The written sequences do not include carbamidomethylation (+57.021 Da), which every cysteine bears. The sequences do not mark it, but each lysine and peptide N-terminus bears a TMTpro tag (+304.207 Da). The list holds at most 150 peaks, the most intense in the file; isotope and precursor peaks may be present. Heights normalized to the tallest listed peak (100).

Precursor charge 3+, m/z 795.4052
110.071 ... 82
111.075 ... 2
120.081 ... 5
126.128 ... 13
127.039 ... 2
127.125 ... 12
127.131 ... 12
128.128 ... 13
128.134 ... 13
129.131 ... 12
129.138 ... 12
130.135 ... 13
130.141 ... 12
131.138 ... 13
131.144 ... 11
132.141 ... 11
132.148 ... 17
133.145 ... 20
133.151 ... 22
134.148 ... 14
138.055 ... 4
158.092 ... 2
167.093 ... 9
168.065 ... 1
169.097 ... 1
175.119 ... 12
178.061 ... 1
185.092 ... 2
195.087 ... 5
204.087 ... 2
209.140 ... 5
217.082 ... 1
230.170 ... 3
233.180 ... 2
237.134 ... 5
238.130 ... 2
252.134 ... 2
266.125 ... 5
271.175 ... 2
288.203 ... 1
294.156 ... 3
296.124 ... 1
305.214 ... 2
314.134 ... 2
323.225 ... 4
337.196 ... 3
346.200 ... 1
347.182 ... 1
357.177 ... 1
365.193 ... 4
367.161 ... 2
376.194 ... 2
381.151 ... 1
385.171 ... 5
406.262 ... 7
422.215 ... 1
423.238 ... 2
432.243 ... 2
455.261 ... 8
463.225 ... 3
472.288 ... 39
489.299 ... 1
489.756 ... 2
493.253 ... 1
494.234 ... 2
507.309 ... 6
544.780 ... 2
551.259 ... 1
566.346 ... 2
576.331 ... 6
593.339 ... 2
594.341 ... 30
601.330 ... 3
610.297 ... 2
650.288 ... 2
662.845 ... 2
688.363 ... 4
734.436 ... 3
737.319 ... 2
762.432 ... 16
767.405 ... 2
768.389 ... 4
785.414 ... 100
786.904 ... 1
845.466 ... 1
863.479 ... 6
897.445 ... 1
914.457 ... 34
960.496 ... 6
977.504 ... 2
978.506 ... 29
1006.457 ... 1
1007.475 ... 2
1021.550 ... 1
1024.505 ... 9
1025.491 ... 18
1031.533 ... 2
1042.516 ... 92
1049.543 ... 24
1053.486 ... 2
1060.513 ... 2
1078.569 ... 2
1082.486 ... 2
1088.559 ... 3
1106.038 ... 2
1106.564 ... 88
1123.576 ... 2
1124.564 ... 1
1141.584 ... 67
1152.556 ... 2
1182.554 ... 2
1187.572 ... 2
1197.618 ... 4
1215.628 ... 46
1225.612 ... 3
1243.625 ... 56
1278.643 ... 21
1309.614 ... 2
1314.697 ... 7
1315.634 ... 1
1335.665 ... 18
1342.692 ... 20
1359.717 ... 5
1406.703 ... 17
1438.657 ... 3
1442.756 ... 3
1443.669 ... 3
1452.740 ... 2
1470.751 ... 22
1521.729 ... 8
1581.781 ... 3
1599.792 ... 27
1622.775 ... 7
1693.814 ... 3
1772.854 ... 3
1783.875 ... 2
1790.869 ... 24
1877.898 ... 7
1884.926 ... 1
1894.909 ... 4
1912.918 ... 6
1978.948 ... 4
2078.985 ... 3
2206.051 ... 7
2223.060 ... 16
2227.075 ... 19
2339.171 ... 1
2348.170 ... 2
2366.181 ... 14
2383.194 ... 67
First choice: TTSPATDAGHVQEPSEPSLR
Reliability: firm
Mods: only the fixed ones
Elemental formula: C94[13C]7H163N27[15N]2O37
Share of listed intensity explained: 86%
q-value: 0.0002
From protein: Aminoacyl tRNA synthase complex-interacting multifunctional protein 2 (Aimp2, Q32PX2)
Precursor neutral mass: 2383.194 Da
Residues the ladder does not order: P17-S18
Fragment ions:
175.119: y1
288.203: y2
472.288: y4
601.330: y5
688.363: y6
785.414: y7
914.457: y8
1042.516: y9
1141.584: y10
1278.643: y11
1335.665: y12
1406.703: y13
1521.729: y14
1622.775: y15
1693.814: y16
1790.869: y17
1877.898: y18
1978.948: y19
406.262: b1
507.309: b2
594.341: b3
762.432: b5
863.479: b6
978.506: b7
1049.543: b8
1106.564: b9
1243.625: b10
1342.692: b11
1470.751: b12
1599.792: b13
1783.875: b15
1912.918: b16
158.092: y1-17
271.175: y2-17
455.261: y4-17
767.405: y7-18
768.389: y7-17
1024.505: y9-18
1025.491: y9-17
1123.576: y10-18
1124.564: y10-17
1772.854: y17-18
489.299: b2-18
576.331: b3-18
845.466: b6-18
960.496: b7-18
1031.533: b8-18
1088.559: b9-18
1225.612: b10-18
662.845: b11-18^2+
1452.740: b12-18
1581.781: b13-18
1894.909: b16-18
2078.985: b18-18
566.346: a3
734.436: a5
1021.550: a8
1078.569: a9
1215.628: a10
1314.697: a11
1442.756: a12
1884.926: a16
167.093: int(GH-28)
169.097: int(PA)
185.092: int(SP)
195.087: int(GH)
209.140: int(HV-28)
217.082: int(TD)
237.134: int(HV)
266.125: int(AGH)
294.156: int(GHV)
296.124: int(EPS-18)
314.134: int(EPS)
357.177: int(VQE)
365.193: int(HVQ)
381.151: int(DAGH)
385.171: int(PATD)
422.215: int(GHVQ)
494.234: int(HVQE)
110.071: Imm-H
305.214: tag ion
126.128: reporter ion
127.125: reporter ion
127.131: reporter ion
128.128: reporter ion
128.134: reporter ion
129.131: reporter ion
129.138: reporter ion
130.135: reporter ion
130.141: reporter ion
131.138: reporter ion
131.144: reporter ion
132.141: reporter ion
132.148: reporter ion
133.145: reporter ion
133.151: reporter ion
134.148: reporter ion
111.075: Imm-H 13C

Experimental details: The biological material was derived from Rattus norvegicus. Proteins were proteolysed with trypsin. Instrument: Q Exactive HF.